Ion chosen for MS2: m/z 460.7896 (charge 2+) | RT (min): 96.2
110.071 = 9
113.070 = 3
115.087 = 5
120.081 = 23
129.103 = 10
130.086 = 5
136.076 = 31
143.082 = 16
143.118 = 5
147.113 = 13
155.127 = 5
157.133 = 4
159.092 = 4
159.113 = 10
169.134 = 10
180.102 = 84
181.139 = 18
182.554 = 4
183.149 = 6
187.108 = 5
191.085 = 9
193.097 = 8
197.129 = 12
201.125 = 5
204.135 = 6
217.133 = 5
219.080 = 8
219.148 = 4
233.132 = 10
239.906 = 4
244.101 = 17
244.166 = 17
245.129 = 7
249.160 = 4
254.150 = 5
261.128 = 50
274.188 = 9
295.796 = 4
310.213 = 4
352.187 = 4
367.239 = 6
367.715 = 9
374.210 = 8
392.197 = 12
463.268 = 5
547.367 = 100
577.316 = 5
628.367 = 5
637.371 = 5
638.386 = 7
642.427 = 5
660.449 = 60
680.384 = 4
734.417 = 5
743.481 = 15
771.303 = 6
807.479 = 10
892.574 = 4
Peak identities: 181.139 (y1); 547.367 (y5); 274.188 (y5++); 660.449 (y6); 807.479 (y7); 261.128 (b2); 374.210 (b3); 197.129 (b2-CH4SO); 310.213 (b3-CH4SO); 233.132 (a2); 254.150 (internal PGV)
Peptide: IM(+15.99)LPGVLR(+6.02)
Chance of being right: 95%
PTMs: oxidation on M2 and a heavy SILAC label on R8 | Matched intensity: 39% | Cleavages seen: 4 of 7 | Protein: H/ACA ribonucleoprotein complex subunit DKC1 (DKC1, O60832) | Precursor neutral mass: 919.565 Da | Order not shown by the fragments: P4-L7

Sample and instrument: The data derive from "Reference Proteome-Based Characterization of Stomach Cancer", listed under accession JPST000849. Species: Homo sapiens. Conditions of this sample: strain: MKN-45; material: cells; health: stomach cancer; fraction: fraction 7. Proteins were subjected to digestion with trypsin. Spectra were recorded on Q Exactive using HCD fragmentation.